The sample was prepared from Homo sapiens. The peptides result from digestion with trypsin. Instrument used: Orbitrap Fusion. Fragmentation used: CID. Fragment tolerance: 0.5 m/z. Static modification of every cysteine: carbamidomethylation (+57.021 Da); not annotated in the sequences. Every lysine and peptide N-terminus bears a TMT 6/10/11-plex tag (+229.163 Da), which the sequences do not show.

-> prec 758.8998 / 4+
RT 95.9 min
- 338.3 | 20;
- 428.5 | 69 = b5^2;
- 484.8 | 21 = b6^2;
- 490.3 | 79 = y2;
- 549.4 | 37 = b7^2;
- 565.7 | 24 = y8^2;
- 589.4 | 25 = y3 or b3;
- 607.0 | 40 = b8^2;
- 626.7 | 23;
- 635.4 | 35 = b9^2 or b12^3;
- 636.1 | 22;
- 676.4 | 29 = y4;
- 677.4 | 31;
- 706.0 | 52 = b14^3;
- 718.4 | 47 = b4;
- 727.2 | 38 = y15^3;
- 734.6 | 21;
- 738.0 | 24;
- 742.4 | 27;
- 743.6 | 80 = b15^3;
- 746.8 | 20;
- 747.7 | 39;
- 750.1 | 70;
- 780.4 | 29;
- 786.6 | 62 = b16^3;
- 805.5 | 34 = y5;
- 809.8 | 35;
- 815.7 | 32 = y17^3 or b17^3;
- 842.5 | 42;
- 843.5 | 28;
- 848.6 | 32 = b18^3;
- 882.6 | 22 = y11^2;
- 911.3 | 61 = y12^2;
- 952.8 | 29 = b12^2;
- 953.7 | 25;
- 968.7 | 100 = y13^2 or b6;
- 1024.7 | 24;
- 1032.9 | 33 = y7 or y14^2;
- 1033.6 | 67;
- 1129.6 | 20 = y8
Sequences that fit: {"EETEHLEN[Deamidated]GNKYPNLESVNK": "highly likely, 95%"}
Modifications: deamidation on N8
Chemical formula: C123[13C]12H213N30[15N]3O45
Calculated monoisotopic mass: 3031.5707 Da
Explained intensity: 65%
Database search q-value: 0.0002
Source protein: Erbin (ERBIN, Q96RT1)
Protein positions: 802-821
Species: Homo sapiens
Order not shown by the fragments: E1-E4, N10-Y12, P13-N14, S17-V18, N19-K20